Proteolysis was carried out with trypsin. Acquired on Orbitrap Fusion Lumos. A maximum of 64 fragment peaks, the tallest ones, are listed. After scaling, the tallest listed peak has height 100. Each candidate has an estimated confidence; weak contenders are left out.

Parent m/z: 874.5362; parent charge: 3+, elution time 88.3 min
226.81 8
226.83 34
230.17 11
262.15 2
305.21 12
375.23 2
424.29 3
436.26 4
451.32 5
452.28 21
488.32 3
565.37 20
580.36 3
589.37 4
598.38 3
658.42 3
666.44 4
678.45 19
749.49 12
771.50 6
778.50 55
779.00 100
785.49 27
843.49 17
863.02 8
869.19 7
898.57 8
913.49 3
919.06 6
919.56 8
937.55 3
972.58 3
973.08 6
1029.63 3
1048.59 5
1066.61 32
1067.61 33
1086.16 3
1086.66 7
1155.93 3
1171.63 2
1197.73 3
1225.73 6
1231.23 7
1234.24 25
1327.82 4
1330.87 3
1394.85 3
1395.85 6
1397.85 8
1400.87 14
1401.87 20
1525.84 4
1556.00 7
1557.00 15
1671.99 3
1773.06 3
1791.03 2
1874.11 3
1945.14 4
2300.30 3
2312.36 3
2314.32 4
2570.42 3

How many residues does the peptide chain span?
Number of residues: 18.

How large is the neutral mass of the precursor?
2620.587 Da, the result of (m/z minus 1.00728) times 3.

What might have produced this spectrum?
{"(tmtpro)-FLLATTDPQK(tmtpro)LPVTILSR": "secure, 99%"}

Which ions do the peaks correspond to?
  262.15 y2 +SR
  375.23 y3 +L
  488.32 y4 +I
  589.37 y5 +T
  785.49 y7 +PV
  898.57 y8 +L
  1330.87 y9 +K(tmtpro)
  1556.00 y11 +PQ
  778.50 y11++
  972.58 y15++
  452.28 b1 +(tmtpro)-F
  565.37 b2 +L
  678.45 b3 +L
  749.49 b4 +A
  1066.61 b7 +TTD
  919.06 b11++
  1048.59 b7-H2O
  424.29 a1
  658.42 PQK(tmtpro) internal
  771.50 PQK(tmtpro)L internal
  305.21 cleaved tag
  779.00 y11++ isotope
  919.56 b11++ isotope
  973.08 y15++ isotope
  1067.61 b7 isotope

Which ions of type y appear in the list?
y2, y3, y4, y5, y7, y8, y9, y11 and y15.